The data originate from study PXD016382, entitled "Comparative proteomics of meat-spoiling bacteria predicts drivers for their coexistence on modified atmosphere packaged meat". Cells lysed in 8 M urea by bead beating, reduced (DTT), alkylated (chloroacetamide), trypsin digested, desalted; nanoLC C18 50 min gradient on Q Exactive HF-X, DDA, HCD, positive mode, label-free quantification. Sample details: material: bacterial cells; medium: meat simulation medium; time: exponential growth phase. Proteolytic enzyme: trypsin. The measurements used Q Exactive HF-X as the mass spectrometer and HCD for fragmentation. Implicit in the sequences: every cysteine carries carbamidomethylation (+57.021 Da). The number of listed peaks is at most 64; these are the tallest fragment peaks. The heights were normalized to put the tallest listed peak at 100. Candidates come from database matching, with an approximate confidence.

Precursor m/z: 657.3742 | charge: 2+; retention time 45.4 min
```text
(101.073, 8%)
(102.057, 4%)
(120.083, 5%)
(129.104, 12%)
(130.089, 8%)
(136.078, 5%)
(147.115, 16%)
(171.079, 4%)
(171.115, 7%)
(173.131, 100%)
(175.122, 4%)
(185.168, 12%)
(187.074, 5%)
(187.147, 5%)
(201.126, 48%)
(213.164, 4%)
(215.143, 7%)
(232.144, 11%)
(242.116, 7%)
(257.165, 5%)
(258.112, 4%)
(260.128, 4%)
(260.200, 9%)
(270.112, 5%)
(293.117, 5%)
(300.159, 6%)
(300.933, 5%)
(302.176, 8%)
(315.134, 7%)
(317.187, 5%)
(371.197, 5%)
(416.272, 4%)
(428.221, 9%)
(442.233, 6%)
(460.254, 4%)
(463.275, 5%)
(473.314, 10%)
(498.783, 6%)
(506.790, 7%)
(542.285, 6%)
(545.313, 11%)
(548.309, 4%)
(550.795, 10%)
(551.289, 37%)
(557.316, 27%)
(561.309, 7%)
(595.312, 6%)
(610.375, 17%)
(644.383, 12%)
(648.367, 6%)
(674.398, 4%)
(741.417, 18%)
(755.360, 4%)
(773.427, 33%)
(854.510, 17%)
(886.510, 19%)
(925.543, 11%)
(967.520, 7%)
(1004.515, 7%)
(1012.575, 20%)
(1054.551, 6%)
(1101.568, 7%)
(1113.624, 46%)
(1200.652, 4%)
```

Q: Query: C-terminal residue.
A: Lysine, symbol K.

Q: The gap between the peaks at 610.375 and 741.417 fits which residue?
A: The peaks are 131.042 apart, matching methionine (M) with residue mass 131.040.

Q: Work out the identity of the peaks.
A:
y1 +K 147.115
y2 +L 260.200
y4 +NV 473.314
y5 +H 610.375
y6 +M 741.417
y7 +L 854.510
y8 +A 925.543
y8 2+ 463.275
y9 +S 1012.575
y9 2+ 506.790
y10 +T 1113.624
y10 2+ 557.316
b2 +TV 201.126
b3 +T 302.176
b10 1054.551
y1-H2O 129.104
y1-NH3 130.089
y10-H2O 2+ 548.309
b4-H2O 371.197
b5-H2O 442.233
a2 173.131
p-H2O 2+ 648.367
internal VL-CO 185.168
internal VL 213.164
internal TSA-H2O 242.116
internal TSA 260.128

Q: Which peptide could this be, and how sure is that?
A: TVTSALMHNVLK
Conf.: 0.99
Alternative assignments: none
Further peaks fit a co-eluting peptide: LGEQIEVEIQR, 2+, precursor 657.37. Ions: b2 171.115, y1 175.122, b3 300.159, b4 428.221, y4 545.313, y5 644.383, y6 773.427, y7 886.510